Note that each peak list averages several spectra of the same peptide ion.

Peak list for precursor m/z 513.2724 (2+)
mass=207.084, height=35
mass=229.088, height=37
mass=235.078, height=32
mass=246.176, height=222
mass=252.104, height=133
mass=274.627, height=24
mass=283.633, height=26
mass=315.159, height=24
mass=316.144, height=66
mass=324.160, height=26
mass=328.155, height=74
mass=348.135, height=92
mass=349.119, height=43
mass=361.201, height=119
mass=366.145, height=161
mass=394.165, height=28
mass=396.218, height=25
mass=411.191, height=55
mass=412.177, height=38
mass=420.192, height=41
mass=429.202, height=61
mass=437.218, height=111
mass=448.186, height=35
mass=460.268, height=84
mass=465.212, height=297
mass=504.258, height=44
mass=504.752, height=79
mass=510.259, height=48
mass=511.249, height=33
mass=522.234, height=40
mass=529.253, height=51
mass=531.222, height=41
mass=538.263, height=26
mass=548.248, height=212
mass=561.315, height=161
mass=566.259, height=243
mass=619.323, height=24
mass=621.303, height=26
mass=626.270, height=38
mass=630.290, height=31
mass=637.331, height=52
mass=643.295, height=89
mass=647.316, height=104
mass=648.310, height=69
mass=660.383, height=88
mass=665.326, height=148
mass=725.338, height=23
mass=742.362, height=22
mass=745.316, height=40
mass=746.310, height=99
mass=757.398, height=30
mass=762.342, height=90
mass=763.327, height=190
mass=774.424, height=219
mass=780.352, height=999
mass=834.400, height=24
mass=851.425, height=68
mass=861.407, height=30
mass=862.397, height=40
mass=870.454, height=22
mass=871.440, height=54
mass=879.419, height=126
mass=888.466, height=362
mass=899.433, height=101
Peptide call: HNNVTVDVK
Estimated confidence: almost certain
Elemental formula: C43H72N14O15
Calculated monoisotopic mass: 1024.5302 Da
Explained intensity: 84%
Bond coverage: 8 of 8
Matched peaks: 246.18 [y2], 361.20 [y3], 460.27 [y4], 561.32 [y5], 660.38 [y6], 774.42 [y7], 888.47 [y8], 252.10 [b2], 366.15 [b3], 465.21 [b4], 566.26 [b5], 283.63 [b5²⁺], 665.33 [b6], 780.35 [b7], 879.42 [b8], 757.40 [y7-NH3], 870.45 [y8-H2O], 871.44 [y8-NH3], 235.08 [b2-NH3], 348.14 [b3-H2O], 349.12 [b3-NH3], 448.19 [b4-NH3], 548.25 [b5-H2O], 274.63 [b5-H2O²⁺], 647.32 [b6-H2O], 324.16 [b6-H2O²⁺], 762.34 [b7-H2O], 763.33 [b7-NH3], 861.41 [b8-H2O], 862.40 [b8-NH3], 437.22 [a4], 538.26 [a5], 637.33 [a6], 851.43 [a8], 504.26 [precursor-H2O²⁺], 504.75 [precursor-NH3²⁺], 229.09 [int NN], 315.16 [int NVT], 316.14 [int TVD], 328.16 [int NNV], 429.20 [int NNVT], 648.31 [b6-H2O 13C]

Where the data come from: Sample: Zea mays. Fragmentation was carried out by CID.